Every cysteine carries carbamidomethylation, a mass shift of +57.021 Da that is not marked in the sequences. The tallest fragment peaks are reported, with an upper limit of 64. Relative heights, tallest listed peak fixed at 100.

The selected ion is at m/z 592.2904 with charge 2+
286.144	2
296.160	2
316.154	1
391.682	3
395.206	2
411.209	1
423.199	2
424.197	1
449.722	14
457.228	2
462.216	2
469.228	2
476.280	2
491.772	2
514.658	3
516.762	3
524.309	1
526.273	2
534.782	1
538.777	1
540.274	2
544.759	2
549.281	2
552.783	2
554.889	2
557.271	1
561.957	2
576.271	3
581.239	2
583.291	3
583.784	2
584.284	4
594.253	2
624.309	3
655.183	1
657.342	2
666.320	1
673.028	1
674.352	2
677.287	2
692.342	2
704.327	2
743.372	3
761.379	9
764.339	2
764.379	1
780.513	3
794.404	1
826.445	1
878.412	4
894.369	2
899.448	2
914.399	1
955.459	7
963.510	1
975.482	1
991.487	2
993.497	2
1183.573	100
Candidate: DLGHSDRPISS (confidence 0.99)
Modifications: none
Formula: C48H78N16O19
Calculated monoisotopic mass: 1182.5629 Da
Bonds covered: 7 of 10
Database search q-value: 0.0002
Protein: Uncharacterized protein (BruAb2_0977, Q576S7)
Precursor neutral mass: 1182.566 Da
Order not shown by the fragments: D6-P8
Interpreted peaks:
| m/z | ion |
|---|---|
| 674.35 | y6 |
| 761.38 | y7 |
| 449.72 | y8(2+) |
| 955.46 | y9 |
| 534.78 | y10(2+) |
| 286.14 | b3 |
| 423.20 | b4 |
| 878.41 | b8 |
| 991.49 | b9 |
| 743.37 | y7-H2O |
| 469.23 | y9-H2O(2+) |
| 764.34 | b7-NH3 |
| 395.21 | a4 |
| 583.29 | p-H2O(2+) |
| 583.78 | p-NH3(2+) |
| 1183.57 | p |

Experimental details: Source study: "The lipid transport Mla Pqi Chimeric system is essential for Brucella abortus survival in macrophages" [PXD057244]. The sample was sourced from Brucella abortus. Experimental condition: material: cell lysate; extract: Strep-tag affinity pull-down of MpcA (MagStrep XT beads). Proteolysis: trypsin. The experiment used timsTOF Pro as its mass spectrometer.